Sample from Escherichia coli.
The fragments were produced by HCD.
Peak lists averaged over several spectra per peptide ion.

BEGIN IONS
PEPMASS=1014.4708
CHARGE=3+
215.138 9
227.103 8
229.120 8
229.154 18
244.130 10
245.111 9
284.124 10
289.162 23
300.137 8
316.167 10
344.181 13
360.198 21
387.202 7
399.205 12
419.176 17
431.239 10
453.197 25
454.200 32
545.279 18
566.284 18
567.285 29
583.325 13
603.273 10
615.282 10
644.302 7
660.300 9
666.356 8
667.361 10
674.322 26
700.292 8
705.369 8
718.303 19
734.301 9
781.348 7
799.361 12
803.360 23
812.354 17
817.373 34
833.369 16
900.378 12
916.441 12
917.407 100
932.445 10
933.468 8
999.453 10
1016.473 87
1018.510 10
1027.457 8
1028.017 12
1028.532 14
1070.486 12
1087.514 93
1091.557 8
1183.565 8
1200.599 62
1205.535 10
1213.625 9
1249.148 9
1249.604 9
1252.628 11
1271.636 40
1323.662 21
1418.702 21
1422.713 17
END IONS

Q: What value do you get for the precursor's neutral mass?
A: Taking the proton mass 1.00728 off the m/z and then multiplying by 3 gives 3040.391 Da.

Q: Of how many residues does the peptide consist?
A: A total of 28 residues.

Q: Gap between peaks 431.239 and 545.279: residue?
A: The interval measures 114.040 and matches asparagine (N), residue mass 114.043.

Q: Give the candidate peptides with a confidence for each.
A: TTTDPMAVVDW[+47.9847]INMFALAVNEENAAGGR
Posterior probability: 0.99

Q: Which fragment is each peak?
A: y3 at 289.162, y4 at 360.198, y5 at 431.239, y6 at 545.279, y7 at 674.322, y8 at 803.360, y9 at 917.407, y10 at 1016.473, y11 at 1087.514, y12 at 1200.599, y13 at 1271.636, y14 at 1418.702, b4 at 419.176, b7 at 718.303, b8 at 817.373, b9 at 916.441, y9-NH3 at 900.378, y10-NH3 at 999.453, y11-NH3 at 1070.486, y12-NH3 at 1183.565, b7-H2O at 700.292, b8-H2O at 799.361, internal PMA at 300.137, internal PMAV at 399.205

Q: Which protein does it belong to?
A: L-serine dehydratase 2 (sdaB, P30744), residues 253 to 280.